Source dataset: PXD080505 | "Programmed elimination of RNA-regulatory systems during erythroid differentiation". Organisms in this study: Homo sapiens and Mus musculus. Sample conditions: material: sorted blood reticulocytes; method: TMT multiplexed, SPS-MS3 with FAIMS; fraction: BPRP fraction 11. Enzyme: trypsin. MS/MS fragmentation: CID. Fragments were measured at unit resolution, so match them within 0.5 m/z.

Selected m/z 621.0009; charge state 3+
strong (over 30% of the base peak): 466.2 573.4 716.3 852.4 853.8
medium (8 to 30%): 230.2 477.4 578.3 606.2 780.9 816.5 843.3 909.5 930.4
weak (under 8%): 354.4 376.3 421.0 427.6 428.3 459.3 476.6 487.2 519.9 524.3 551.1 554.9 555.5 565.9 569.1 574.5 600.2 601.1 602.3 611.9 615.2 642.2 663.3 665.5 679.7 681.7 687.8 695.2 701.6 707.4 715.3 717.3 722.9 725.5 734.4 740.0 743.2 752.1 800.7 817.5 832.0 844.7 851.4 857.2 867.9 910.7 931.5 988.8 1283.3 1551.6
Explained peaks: no assignments
Rank 1: unknown
Precursor neutral mass: 1859.981 Da